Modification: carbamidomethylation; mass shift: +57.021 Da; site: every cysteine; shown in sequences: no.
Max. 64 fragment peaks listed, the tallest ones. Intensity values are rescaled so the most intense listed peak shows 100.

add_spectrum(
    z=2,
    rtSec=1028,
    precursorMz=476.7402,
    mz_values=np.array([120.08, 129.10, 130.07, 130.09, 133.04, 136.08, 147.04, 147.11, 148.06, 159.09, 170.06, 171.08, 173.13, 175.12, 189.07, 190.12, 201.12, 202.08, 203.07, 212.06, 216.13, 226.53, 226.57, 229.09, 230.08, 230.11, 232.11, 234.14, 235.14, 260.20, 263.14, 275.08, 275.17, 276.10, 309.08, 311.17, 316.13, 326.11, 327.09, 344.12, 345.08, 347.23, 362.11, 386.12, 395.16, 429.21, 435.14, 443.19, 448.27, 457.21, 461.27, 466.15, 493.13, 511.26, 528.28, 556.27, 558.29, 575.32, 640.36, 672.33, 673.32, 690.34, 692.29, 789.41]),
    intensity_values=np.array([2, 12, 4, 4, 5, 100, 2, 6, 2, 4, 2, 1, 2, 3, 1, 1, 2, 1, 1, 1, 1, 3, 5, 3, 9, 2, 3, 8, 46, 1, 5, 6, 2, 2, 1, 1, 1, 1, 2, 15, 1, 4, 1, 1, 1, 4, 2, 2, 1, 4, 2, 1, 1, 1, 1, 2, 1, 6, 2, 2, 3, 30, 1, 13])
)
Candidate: YVDNNISK (prob. 0.99)
Modifications: none; Calculated monoisotopic mass: 951.4662 Da; Precursor error: -0.3 ppm; Backbone bonds with an ion: 7 of 7; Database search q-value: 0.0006; Species: Fervidobacterium changbaicum; Measured neutral mass: 951.466 Da
Annotation: 136.08: immonium Y, 235.14: a_2, 690.34: y_6, 344.12: internal DNN, 789.41: y_7, 129.10: y_1-H2O, 230.08: internal DN, 234.14: y_2, 147.11: y_1, 575.32: y_5, 263.14: b_2, 130.09: y_1-NH3, 429.21: internal NNIS, 457.21: internal DNNI, 347.23: y_3, 673.32: y_6-NH3, 229.09: internal NN, 443.19: internal VDNN, 672.33: y_6-H2O, 461.27: y_4, 201.12: internal IS, 173.13: internal IS-CO, 216.13: y_2-H2O, 558.29: y_5-NH3, 202.08: internal DN-CO

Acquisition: The sample analysed here came from Fervidobacterium changbaicum. Experimental condition: strain: CBS-1; genome: CP026721. Proteins were proteolysed with trypsin. Spectra from Orbitrap Exploris 480.